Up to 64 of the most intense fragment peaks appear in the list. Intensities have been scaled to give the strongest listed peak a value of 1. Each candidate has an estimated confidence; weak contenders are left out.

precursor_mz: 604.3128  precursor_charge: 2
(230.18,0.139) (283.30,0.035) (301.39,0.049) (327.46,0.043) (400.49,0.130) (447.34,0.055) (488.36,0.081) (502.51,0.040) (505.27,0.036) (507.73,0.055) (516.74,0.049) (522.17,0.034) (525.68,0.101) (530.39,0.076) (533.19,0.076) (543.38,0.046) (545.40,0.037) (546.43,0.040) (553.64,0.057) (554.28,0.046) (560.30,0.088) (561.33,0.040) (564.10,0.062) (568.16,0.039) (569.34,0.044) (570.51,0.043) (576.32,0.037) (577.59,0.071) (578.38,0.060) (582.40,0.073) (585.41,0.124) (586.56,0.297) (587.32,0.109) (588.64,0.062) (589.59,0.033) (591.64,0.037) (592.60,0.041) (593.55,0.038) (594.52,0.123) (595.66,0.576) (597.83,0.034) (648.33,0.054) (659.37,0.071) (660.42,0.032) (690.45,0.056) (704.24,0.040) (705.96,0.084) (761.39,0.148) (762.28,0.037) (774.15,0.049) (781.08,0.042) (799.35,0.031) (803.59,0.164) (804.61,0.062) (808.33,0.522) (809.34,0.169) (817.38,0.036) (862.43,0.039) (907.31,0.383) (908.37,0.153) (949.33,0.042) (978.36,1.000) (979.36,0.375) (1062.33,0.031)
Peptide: TKAVC[Methylthio]VLNGEK, probability 99%
Elemental formula: C50H90N14O16S2 | Precursor mass error: +0.8 ppm | Bonds covered: 6 of 10 | From protein: Superoxide dismutase [Cu-Zn] (SOD1, E3VSS4) | Position in protein: 5-15 | Measured neutral mass: 1206.611 Da
Ions assigned:
| m/z | ion |
|---|---|
| 978.36 | y(9) |
| 595.66 | parent-H2O 2+ |
| 808.33 | y(7) |
| 907.31 | y(8) |
| 979.36 | y(9) isotope |
| 809.34 | y(7) isotope |
| 908.37 | y(8) isotope |
| 761.39 | b(7) |
| 230.18 | b(2) |
| 560.30 | y(5) |
| 659.37 | y(6) |
| 447.34 | y(4) |
| 648.33 | b(6) |
| 561.33 | y(5) isotope |
| 762.28 | b(7) isotope |
| 283.30 | b(3)-H2O |
| 660.42 | y(6) isotope |

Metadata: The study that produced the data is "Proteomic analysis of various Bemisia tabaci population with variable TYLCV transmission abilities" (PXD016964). The sample originates from Bemisia tabaci. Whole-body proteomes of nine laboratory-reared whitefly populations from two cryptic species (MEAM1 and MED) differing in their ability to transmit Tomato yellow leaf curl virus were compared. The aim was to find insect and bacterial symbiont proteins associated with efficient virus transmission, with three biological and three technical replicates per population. The sample: material: whole adult insects; medium: cotton seedlings. Protein cleavage by trypsin. MS instrument: LTQ Orbitrap Velos. Fragment m/z values are accurate only to about 0.5.